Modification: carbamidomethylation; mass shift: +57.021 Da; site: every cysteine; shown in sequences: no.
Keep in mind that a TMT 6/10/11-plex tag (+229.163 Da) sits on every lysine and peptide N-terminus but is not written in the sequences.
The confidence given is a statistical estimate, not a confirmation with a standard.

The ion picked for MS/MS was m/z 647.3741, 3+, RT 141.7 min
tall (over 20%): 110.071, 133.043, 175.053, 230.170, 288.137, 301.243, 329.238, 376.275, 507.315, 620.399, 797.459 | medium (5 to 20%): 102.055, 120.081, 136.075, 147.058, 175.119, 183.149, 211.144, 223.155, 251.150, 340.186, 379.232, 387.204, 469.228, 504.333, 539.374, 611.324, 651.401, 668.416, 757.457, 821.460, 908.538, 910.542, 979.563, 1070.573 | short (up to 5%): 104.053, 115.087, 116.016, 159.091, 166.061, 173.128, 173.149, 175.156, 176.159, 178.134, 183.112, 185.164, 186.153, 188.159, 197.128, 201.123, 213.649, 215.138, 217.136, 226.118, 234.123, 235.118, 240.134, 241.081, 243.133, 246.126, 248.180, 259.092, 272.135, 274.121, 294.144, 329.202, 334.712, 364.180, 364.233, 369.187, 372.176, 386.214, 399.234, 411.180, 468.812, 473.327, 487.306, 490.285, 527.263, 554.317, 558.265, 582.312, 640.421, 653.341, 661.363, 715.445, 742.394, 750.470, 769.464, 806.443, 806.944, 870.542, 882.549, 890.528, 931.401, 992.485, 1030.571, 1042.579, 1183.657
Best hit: VPLEELCLHIMK
Chance of being right: 99%
Modified residues: only the fixed ones
Elemental formula: C82[13C]8H152N18[15N]2O22S2
Backbone bonds with an ion: 10 of 11
Protein's organism: Mus musculus
Observed mass: 1939.100 Da
Peak assignments:
376.275 y1
507.315 y2
620.399 y3
757.457 y4
379.232 y4(2+)
870.542 y5
1030.571 y6
806.443 y11(2+)
329.238 b1
539.374 b3
668.416 b4
797.459 b5
910.542 b6
1070.573 b7
1183.657 b8
490.285 y2-17
301.243 a1
640.421 a4
769.464 a5
882.549 a6
1042.579 a7
183.149 internal-PL-28
211.144 internal-PL
215.138 internal-LE-28
223.155 internal-LH-28
241.081 internal-EE-18
243.133 internal-LE
246.126 internal-LC-28
251.150 internal-LH
259.092 internal-EE
274.121 internal-LC
340.186 internal-PLE
364.233 internal-LHI
372.176 internal-LEE
387.204 internal-LCL
411.180 internal-CLH
469.228 internal-PLEE
582.312 internal-PLEEL
102.055 immonium E
104.053 immonium M
110.071 immonium H
133.043 immonium C(cam)
230.170 intact tag
806.944 y11(2+) iso1

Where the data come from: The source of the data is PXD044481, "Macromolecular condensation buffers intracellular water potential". Sample: Mus musculus. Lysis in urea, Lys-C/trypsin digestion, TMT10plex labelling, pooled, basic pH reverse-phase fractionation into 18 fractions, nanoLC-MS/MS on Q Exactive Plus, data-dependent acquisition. Recorded for this sample: material: primary lung fibroblasts; tmt channels: control, hypoosmotic, hyperosmotic, low temperature, high temperature (duplicates) mixed in one run. Protease used: trypsin. The technique used to fragment the peptides was HCD.